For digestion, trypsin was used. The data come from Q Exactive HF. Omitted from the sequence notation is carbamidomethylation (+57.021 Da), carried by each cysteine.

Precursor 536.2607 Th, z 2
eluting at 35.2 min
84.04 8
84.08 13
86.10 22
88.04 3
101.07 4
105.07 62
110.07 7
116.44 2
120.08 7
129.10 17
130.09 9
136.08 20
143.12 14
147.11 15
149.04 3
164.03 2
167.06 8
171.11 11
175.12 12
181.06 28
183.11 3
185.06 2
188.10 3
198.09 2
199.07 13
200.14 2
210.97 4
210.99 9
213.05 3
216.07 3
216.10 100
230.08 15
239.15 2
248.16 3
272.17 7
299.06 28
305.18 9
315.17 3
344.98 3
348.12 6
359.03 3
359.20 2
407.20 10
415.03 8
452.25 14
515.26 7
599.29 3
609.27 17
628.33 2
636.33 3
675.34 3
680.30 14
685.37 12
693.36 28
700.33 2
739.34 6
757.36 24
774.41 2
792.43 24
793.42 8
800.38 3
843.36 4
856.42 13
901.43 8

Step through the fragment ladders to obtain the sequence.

The precursor appears at m/z 536.2607 with charge 2+; its neutral mass is 1070.507 Da.

We read the y series from the C-terminus, starting from water plus a proton (19.018):
y1 147.11: +128.09 = K
y2 248.16: +101.05 = T
y3 305.18: +57.02 = G
y4 452.25: +147.07 = F
y5 599.29: +147.04 = M(+15.99)
y6 700.33: +101.04 = T
y7 757.36: +57.03 = G
y8 856.42: +99.06 = V
Last y -> MH+ (whole peptide): 215.09 = a mass that would fit N + T, or Q + S

b ions, from the N-terminus, starting at a proton (1.007):
b2 216.10: +215.09 = a mass that would fit N + T, or Q + S
b3 315.17: +99.07 = V

Sequence with mass gaps: <gap 215.09>VGTM(ox)FGTK.

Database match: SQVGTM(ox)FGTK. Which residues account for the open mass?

SQ accounts for the 215.09 gap (calc. 215.091).
Peptide mass: 1070.507 Da (calculated).

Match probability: 99%
Fragment annotation:
y1: 147.11
y2: 248.16
y3: 305.18
y4: 452.25
y5: 599.29
y6: 700.33
y7: 757.36
y8: 856.42
b2: 216.10
b3: 315.17
y1-18: 129.10
y1-17: 130.09
y6-64: 636.33
y7-64: 693.36
y7-18: 739.34
y8-64: 792.43
b2-18: 198.09
b2-17: 199.07
a2: 188.10
imm Q-17: 84.04
imm K-17: 84.08
imm Q: 101.07
imm F: 120.08
y8-64 iso1: 793.42